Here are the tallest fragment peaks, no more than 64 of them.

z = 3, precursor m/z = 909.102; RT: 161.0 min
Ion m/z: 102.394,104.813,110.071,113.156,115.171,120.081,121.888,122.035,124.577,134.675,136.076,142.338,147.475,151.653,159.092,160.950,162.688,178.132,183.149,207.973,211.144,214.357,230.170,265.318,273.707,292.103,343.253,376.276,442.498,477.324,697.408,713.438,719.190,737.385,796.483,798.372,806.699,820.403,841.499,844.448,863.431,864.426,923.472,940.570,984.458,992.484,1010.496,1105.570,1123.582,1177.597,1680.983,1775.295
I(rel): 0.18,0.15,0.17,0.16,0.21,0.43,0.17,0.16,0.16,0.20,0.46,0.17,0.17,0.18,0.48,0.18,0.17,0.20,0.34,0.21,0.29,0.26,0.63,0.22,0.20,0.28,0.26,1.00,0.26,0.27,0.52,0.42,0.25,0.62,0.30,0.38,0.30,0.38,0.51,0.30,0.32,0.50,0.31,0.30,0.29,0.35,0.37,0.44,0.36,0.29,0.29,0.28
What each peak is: 798.37 = y(7), 984.46 = y(8) +W, 343.25 = b(1) +[TMT6plex]-L, 737.39 = b(4) +YC[Carbamidomethyl]A, 923.47 = b(5) +W, 1010.50 = b(6) +S, 1123.58 = b(7) +L, 992.48 = b(6)-H2O, 1105.57 = b(7)-H2O, 120.08 = imm F, 136.08 = imm Y, 159.09 = imm W, 230.17 = tag ion
Candidate: [TMT6plex]-LYC[Carbamidomethyl]AWSLLDNFEWTQGYSSR
Confidence: probable
Could also be: none close
Bonds covered: 7 of 19
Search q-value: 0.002
Organism: Felis catus
Neutral mass: 2724.284 Da
Residues whose order the peaks leave open: Y2-A4, L8-E12, T14-R20

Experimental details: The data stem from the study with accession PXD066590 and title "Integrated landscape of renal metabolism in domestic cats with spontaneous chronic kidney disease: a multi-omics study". Organism: Felis catus. Sample details: material: kidney medulla. Peptides were generated by digestion with trypsin. Acquisition was done on Orbitrap Fusion Lumos.